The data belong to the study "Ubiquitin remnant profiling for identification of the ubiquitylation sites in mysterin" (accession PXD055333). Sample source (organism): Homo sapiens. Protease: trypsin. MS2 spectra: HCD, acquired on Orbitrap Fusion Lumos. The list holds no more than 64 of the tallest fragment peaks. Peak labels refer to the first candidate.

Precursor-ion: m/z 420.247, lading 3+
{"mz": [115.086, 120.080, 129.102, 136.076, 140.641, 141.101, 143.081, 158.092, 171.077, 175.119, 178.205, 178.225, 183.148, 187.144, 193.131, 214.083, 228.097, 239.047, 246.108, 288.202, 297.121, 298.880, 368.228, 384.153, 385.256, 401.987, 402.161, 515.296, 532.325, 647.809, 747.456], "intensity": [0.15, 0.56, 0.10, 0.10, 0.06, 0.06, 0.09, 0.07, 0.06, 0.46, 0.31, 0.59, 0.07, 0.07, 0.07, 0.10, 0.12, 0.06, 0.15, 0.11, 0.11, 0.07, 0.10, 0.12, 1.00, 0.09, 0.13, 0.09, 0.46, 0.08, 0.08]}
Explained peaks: 175.119 is y1 | 288.202 is y2 | 385.256 is y3 | 193.131 is y3^2 | 532.325 is y4 | 143.081 is b2 | 158.092 is y1-NH3 | 368.228 is y3-NH3 | 515.296 is y4-NH3 | 115.086 is a2 | 120.080 is immonium F
Rank 1: AAQK(gg)TLFPLR
Match confidence: 99%
Backbone bonds with an ion: 5 of 9; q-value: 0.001; Source protein: Menin (MEN1, O00255); Protein positions: 5-14; Organism: Homo sapiens